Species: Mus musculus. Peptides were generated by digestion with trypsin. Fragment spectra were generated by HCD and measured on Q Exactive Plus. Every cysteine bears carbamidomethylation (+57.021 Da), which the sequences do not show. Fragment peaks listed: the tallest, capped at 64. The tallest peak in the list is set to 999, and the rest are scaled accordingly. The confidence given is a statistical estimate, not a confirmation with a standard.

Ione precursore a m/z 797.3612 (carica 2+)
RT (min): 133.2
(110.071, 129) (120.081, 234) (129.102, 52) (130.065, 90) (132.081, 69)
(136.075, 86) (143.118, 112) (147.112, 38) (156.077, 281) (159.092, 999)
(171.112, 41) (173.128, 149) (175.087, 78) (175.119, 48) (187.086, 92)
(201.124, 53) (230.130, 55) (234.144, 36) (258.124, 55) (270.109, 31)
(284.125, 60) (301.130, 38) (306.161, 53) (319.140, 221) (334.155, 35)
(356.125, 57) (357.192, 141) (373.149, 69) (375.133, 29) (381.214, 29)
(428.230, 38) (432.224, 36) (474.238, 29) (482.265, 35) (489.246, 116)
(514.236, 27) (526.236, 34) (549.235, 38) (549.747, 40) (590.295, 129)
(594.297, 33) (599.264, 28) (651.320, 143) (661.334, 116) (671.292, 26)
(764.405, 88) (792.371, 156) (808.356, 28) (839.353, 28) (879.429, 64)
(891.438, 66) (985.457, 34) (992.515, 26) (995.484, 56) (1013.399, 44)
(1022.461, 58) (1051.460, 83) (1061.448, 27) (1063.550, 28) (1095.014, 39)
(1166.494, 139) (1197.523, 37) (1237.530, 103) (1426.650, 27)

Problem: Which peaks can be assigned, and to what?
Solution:
y1 +H	156.08
y2 +Y	319.14
y3 +L	432.22
y4 +G	489.25
y5 +T	590.30
y6 +A	661.33
y7 +M	792.37
y8 +V	891.44
y9 +C	1051.46
y9++	526.24
y10 +D	1166.49
y11 +A	1237.53
b2 +GL	171.11
b3 +W	357.19
b4 +A	428.23
y2-H2O	301.13
a2	143.12
int WA-CO	230.13
int WA	258.12
int WAD	373.15
int DCV	375.13
imm. H	110.07
imm. Y	136.08
imm. W	159.09

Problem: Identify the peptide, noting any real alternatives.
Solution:
1) GLWADCVMATGLYH (prob. 99%)

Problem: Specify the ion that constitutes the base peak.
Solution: The identity of the m/z 159.092 peak is imm. W: the immonium ion of tryptophan.